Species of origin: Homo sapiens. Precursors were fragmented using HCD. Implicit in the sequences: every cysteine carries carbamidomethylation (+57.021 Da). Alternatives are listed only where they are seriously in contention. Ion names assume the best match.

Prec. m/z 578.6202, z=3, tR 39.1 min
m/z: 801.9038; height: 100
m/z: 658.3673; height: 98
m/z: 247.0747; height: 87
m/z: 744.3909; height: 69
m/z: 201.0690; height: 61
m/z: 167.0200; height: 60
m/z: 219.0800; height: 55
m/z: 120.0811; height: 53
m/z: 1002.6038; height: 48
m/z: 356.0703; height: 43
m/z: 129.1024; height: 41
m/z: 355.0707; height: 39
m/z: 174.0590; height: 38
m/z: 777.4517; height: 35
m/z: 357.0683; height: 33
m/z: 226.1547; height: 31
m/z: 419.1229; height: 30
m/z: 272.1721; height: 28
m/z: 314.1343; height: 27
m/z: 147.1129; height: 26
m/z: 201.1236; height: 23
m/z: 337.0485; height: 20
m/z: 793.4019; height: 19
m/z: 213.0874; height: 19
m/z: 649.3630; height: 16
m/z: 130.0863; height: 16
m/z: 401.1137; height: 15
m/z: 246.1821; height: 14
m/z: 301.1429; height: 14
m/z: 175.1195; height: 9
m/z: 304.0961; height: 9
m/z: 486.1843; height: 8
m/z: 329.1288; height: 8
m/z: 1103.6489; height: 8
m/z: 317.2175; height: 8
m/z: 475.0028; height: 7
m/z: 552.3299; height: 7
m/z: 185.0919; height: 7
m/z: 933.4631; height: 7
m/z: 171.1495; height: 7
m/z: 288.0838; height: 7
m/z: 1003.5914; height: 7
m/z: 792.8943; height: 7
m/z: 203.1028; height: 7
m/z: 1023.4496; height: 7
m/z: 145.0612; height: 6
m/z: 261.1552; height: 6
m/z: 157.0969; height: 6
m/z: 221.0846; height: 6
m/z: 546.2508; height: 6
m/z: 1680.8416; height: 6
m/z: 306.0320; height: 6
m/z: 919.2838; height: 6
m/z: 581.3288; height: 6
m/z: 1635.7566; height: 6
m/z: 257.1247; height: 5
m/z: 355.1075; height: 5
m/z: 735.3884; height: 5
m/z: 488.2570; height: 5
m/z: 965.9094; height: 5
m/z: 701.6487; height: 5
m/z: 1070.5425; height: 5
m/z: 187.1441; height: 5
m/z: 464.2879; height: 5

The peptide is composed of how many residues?
Its length is 16 residues.

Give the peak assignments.
y1 +K 147.1129; y2 +V 246.1821; y5 +SFT 581.3288; y7 +PV 777.4517; y9 +PK 1002.6038; y10 +T 1103.6489; y10^2 552.3299; y12^2 +PD 658.3673; y14^2 +GD 744.3909; y15^2 +D 801.9038; b2 +MD 247.0747; b3 +G 304.0961; b4 +D 419.1229; y1-18 129.1024; y1-17 130.0863; y12-18^2 649.3630; y14-18^2 735.3884; y15-18^2 792.8943; b4-18 401.1137; a2 219.0800; internal-DP-28 185.0919; internal-TV 201.1236; internal-DP 213.0874; internal-PK 226.1547; internal-DGD 288.0838; internal-PDT 314.1343; imm. F 120.0811

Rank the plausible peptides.
  MDGDPDTPKPVSFTVK | high

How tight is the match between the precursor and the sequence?
m/z (calc) = 578.6187; error = +2.6 ppm.

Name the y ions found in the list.
y1, y2, y5, y7, y9, y10, y12, y14 and y15.

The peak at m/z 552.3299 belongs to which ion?
m/z 552.3299, ion y10^2, the last 10 residues (TPKPVSFTVK), charge 2+.

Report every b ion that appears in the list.
b2, b3 and b4.